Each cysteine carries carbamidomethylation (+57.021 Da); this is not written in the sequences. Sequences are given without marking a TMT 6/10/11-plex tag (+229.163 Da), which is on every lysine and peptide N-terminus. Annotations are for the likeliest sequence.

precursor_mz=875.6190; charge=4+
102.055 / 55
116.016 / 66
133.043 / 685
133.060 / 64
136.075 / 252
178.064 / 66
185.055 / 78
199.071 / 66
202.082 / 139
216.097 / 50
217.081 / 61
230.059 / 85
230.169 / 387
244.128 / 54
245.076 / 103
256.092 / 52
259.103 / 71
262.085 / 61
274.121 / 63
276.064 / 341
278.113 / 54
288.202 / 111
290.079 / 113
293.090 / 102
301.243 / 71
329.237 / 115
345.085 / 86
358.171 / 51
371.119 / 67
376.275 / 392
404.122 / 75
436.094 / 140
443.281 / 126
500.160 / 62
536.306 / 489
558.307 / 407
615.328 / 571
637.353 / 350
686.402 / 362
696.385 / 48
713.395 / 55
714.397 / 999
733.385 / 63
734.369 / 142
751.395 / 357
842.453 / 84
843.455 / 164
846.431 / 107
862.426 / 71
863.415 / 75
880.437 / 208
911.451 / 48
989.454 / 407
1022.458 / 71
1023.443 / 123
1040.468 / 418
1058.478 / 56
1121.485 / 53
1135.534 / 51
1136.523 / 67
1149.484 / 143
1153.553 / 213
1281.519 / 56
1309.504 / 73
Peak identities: y1 (376.275), y2 (536.306), y3 (637.353), y4 (751.395), y5 (880.437), y6 (1040.468), y7 (1153.553), b1 (329.237), b2 (443.281), b3 (558.307), b4 (615.328), b5 (714.397), b7 (989.454), b8 (1149.484), b9 (1309.504), y4-H2O (733.385), y4-NH3 (734.369), y5-H2O (862.426), y5-NH3 (863.415), y6-H2O (1022.458), y6-NH3 (1023.443), y7-H2O (1135.534), y7-NH3 (1136.523), b5-H2O (696.385), a1 (301.243), a5 (686.402), a8 (1121.485), a9 (1281.519), TD-H2O internal (199.071), NS internal (202.082), NT internal (216.097), TD internal (217.081), SGV internal (244.128), DE internal (245.076), NSG internal (259.103), TC internal (262.085), IC internal (274.121), CD internal (276.064), YN internal (278.113), CE internal (290.079), NSGV internal (358.171), CEN internal (404.122), CDC internal (436.094), immonium E (102.055), immonium C(cam) (133.043), immonium Y (136.075), intact tag (230.169)
Suggested sequence: VNDGVCDCCDGTDEYNSGVICENTCK (99%)
Chemical formula: C132[13C]8H221N37[15N]2O55S5
Calculated monoisotopic mass: 3498.4508 Da
Error: -1.1 ppm
Intensity explained: 87%
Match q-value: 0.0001
Source protein: Glucosidase 2 subunit beta (PRKCSH, P14314)
Species: Homo sapiens
Residues whose order the peaks leave open: C6-D7, D10-V19

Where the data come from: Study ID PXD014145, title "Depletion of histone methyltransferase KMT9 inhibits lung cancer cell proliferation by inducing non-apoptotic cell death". The sample is from Homo sapiens. Conditions of this sample: strain: A549; material: cells; time: 3 days after transfection; medium: DMEM with 10% fetal calf serum; mixed conditions: siControl and siKMT9alpha knock-down, 4 replicates each. For digestion, trypsin was used. Measured on Q Exactive (HCD).